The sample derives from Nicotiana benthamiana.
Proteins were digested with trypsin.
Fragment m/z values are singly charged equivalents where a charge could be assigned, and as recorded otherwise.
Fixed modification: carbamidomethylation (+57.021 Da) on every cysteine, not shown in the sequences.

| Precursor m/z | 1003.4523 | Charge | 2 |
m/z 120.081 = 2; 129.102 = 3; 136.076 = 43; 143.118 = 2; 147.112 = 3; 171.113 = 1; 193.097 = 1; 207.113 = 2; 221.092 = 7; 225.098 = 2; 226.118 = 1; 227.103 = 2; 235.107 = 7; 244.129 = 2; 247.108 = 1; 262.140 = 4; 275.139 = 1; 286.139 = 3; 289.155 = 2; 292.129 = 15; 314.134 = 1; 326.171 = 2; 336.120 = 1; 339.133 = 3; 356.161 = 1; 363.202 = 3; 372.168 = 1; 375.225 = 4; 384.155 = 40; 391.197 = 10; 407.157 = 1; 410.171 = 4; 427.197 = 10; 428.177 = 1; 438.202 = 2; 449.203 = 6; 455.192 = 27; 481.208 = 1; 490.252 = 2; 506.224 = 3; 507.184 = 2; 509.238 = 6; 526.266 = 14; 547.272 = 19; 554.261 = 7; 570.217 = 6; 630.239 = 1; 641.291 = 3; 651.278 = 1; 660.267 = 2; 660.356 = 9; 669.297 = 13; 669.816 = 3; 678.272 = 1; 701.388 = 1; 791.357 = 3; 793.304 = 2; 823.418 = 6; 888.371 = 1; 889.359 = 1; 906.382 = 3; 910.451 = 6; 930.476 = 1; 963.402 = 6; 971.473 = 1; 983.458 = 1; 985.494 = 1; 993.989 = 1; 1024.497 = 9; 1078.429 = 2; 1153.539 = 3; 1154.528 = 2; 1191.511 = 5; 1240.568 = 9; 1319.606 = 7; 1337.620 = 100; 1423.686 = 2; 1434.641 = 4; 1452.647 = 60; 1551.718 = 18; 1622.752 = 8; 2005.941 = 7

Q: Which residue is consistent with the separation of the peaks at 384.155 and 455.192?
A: The spacing comes out at 71.037. That corresponds to alanine (A), residue mass 71.037.

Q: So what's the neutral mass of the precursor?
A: 2004.890 Da; that is (m/z − 1.00728) times 2.

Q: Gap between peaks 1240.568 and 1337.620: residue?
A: gap=97.052; residue=proline (P); residue mass=97.053

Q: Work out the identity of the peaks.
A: 129.102 (y1-H2O), 136.076 (immonium Y), 143.118 (int. AV-CO), 147.112 (y1), 171.113 (int. AV), 193.097 (a2), 207.113 (int. YA-CO), 221.092 (b2), 235.107 (int. YA), 244.129 (y2-H2O), 262.140 (y2), 286.139 (int. AVD), 292.129 (int. GYA), 314.134 (int. PSE), 356.161 (a3), 375.225 (y3), 384.155 (b3), 391.197 (int. GYAV), 427.197 (a4), 428.177 (int. PSEN), 449.203 (int. YAVD), 455.192 (b4), 490.252 (y4), 526.266 (a5), 547.272 (y5), 554.261 (b5), 651.278 (b6-H2O), 660.356 (y6), 678.272 (int. PSENSY), 823.418 (y7), 910.451 (y8), 1024.497 (y9), 1153.539 (y10), 1240.568 (y11), 1319.606 (y12-H2O), 1337.620 (y12), 1434.641 (y13-H2O), 1452.647 (y13), 1551.718 (y14), 1622.752 (y15)

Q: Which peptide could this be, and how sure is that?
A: YGYAVDPSENSYIGDLDK
Confidence in the match: very strong